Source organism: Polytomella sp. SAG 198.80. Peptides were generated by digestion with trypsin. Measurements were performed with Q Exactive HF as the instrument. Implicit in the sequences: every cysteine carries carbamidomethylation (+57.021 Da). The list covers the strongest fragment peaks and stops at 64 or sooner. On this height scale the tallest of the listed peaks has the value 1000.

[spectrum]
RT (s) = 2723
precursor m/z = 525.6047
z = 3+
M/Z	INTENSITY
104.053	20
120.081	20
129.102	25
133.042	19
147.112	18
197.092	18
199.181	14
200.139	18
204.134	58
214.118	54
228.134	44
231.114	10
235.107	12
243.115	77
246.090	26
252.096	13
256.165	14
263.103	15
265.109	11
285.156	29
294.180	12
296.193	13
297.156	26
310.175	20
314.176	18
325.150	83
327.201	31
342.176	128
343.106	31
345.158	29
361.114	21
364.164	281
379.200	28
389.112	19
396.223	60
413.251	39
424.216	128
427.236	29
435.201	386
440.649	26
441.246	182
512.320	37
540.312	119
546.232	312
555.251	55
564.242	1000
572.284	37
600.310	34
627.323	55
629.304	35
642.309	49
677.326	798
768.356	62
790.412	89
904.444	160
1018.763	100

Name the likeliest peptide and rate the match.
VNAGVVMNLIEACGK
Confidence: 99%

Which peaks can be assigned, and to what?
104.053 [M immonium], 129.102 [y1-H2O+], 133.042 [C(cam) immonium], 147.112 [y1+], 197.092 [b2-NH3+], 200.139 [internal-NL-CO], 204.134 [y2+], 214.118 [b2+], 228.134 [internal-NL], 231.114 [internal-VM], 246.090 [internal-MN], 256.165 [internal-GVV], 285.156 [b3+], 325.150 [b4-NH3+], 327.201 [internal-AGVV], 342.176 [b4+], 343.106 [internal-EAC-H2O], 345.158 [internal-VMN], 361.114 [internal-EAC], 364.164 [y3+], 413.251 [a5+], 424.216 [b5-NH3+], 435.201 [y4+], 441.246 [b5+], 512.320 [a6+], 540.312 [b6+], 546.232 [y5-H2O+], 564.242 [y5+], 677.326 [y6+], 790.412 [y7+], 904.444 [y8+]

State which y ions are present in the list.
y1, y2, y3, y4, y5, y6, y7 and y8.